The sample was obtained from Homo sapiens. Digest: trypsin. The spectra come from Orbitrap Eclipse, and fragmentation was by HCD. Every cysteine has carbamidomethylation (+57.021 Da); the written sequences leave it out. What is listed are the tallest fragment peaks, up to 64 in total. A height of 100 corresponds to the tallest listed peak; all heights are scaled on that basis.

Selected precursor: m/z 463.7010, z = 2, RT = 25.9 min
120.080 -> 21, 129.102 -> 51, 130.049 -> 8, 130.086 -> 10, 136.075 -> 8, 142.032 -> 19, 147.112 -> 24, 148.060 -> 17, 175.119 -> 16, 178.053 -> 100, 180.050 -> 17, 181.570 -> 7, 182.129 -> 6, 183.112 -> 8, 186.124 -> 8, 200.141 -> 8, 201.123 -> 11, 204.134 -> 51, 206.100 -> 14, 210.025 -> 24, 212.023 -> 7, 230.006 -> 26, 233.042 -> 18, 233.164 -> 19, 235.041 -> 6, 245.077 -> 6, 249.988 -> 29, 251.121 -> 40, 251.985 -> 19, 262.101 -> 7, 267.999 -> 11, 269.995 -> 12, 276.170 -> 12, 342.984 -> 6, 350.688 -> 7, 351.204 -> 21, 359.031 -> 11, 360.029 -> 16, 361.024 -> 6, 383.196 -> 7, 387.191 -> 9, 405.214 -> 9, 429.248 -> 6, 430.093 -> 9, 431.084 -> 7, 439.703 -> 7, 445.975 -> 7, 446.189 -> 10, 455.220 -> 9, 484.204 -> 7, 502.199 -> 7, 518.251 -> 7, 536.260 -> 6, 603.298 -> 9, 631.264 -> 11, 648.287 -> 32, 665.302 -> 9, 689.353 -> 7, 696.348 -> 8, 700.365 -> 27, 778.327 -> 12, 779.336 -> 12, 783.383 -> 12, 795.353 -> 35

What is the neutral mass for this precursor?
Mass (neutral) 925.387 Da, computed as (m/z − 1.00728) × 2.

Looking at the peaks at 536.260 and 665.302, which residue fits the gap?
Peak-to-peak difference 129.042; matches glutamate (E), residue mass 129.043.

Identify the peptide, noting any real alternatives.
MFKEENE, firm, 99%

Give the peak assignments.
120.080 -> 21 [immonium F], 129.102 -> 51 [?], 130.049 -> 8 [y1-H2O], 130.086 -> 10 [?], 136.075 -> 8 [?], 142.032 -> 19 [?], 147.112 -> 24 [?], 148.060 -> 17 [y1], 175.119 -> 16 [?], 178.053 -> 100 [?], 180.050 -> 17 [?], 181.570 -> 7 [?], 182.129 -> 6 [?], 183.112 -> 8 [?], 186.124 -> 8 [?], 200.141 -> 8 [?], 201.123 -> 11 [?], 204.134 -> 51 [?], 206.100 -> 14 [?], 210.025 -> 24 [?], 212.023 -> 7 [?], 230.006 -> 26 [?], 233.042 -> 18 [?], 233.164 -> 19 [?], 235.041 -> 6 [?], 245.077 -> 6 [y2-NH3], 249.988 -> 29 [?], 251.121 -> 40 [a2], 251.985 -> 19 [?], 262.101 -> 7 [y2], 267.999 -> 11 [?], 269.995 -> 12 [?], 276.170 -> 12 [?], 342.984 -> 6 [?], 350.688 -> 7 [?], 351.204 -> 21 [?], 359.031 -> 11 [?], 360.029 -> 16 [?], 361.024 -> 6 [?], 383.196 -> 7 [?], 387.191 -> 9 [?], 405.214 -> 9 [internal FKE], 429.248 -> 6 [?], 430.093 -> 9 [?], 431.084 -> 7 [?], 439.703 -> 7 [?], 445.975 -> 7 [?], 446.189 -> 10 [?], 455.220 -> 9 [?], 484.204 -> 7 [?], 502.199 -> 7 [?], 518.251 -> 7 [b4-H2O], 536.260 -> 6 [b4], 603.298 -> 9 [?], 631.264 -> 11 [y5-NH3], 648.287 -> 32 [y5], 665.302 -> 9 [b5], 689.353 -> 7 [?], 696.348 -> 8 [?], 700.365 -> 27 [?], 778.327 -> 12 [y6-NH3], 779.336 -> 12 [b6], 783.383 -> 12 [?], 795.353 -> 35 [y6]